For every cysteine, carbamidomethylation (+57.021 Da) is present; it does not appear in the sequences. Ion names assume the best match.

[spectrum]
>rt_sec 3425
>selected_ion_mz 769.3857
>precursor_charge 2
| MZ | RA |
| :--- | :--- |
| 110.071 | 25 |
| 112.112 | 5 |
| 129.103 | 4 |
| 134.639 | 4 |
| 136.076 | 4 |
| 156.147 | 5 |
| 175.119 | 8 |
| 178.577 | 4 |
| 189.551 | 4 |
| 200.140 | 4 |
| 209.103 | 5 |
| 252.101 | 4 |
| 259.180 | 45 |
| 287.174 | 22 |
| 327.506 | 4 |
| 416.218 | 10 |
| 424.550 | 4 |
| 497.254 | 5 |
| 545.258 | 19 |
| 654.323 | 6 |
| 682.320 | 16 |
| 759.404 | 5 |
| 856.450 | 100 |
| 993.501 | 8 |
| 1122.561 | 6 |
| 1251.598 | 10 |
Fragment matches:
* 110.07 = Imm-H
* 175.12 = y1
* 259.18 = a2
* 287.17 = b2
* 416.22 = b3
* 497.25 = y9(2+)
* 545.26 = b4
* 654.32 = a5
* 682.32 = b5
* 759.40 = y7
* 856.45 = y8
* 993.50 = y9
* 1122.56 = y10
* 1251.60 = y11
Assignment: [+26.0157]-FLEEHPGGEEVLR 0.85; or something unlisted 0.15
Mass error: -0.3 ppm | Intensity explained: 85% | Bond coverage: 6 of 12 | Organism: Homo sapiens | Observed mass: 1536.757 Da | Order not shown by the fragments: F1-L2, G7-L12

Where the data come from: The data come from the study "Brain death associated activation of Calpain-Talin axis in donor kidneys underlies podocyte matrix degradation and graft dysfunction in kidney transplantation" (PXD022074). The sample is from Homo sapiens. Proteins were proteolysed with trypsin. Acquisition instrument: Q Exactive HF.